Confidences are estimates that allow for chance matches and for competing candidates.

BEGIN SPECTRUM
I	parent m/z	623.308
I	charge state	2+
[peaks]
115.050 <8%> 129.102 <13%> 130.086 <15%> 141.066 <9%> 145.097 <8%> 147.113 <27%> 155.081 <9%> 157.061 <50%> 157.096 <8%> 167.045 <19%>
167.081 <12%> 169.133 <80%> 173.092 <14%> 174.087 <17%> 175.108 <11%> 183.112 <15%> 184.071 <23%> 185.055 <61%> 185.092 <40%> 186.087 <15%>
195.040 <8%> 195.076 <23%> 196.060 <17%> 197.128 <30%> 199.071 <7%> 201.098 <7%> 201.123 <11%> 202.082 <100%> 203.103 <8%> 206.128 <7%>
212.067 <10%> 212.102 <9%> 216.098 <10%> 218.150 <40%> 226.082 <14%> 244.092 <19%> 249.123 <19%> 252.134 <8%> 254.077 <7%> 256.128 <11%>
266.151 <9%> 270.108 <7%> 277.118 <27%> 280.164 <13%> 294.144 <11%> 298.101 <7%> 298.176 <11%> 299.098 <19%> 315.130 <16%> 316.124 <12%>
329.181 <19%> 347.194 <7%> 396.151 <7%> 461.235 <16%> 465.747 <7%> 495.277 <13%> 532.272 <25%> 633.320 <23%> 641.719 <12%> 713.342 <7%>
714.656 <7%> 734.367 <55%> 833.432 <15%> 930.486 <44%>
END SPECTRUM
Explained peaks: y1 147.113, y2 218.150, y3 347.194, y4 461.235, y5 532.272, y6 633.320, y7 734.367, y8 833.432, y9 930.486, y9^2 465.747, b2 202.082, b3 316.124, y1-H2O 129.102, y1-NH3 130.086, y2-NH3 201.123, y3-H2O 329.181, b2-H2O 184.071, b2-NH3 185.055, b3-NH3 299.098, b4-NH3 396.151, a2 174.087, int TA-CO 145.097, int TA-H2O 155.081, int PV-CO 169.133, int TA 173.092, int TT-CO 175.108, int TT-H2O 185.092, int AN 186.087, int PV 197.128, int TT 203.103, int NP 212.102, int NE-CO 216.098, int NE-H2O 226.082, int NE 244.092, int PVT-H2O 280.164, int PVT 298.176, int ANE 315.130
Match: SNNPVTTANEAK (99%)
Mods: none; Intensity explained: 71%; Backbone bonds with an ion: 10 of 11; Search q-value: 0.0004; From protein: Collagen, type VI, alpha (MGAL_10B082815, A0A8B6CFS9); Taxon: Mytilus galloprovincialis; Residues whose order the peaks leave open: S1-N2

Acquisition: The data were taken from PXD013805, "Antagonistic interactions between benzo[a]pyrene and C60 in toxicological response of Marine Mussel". Source organism: Mytilus galloprovincialis. Conditions of this sample: material: digestive gland. Proteolysis was carried out with trypsin. Mass spectrometer used: LTQ Orbitrap Velos.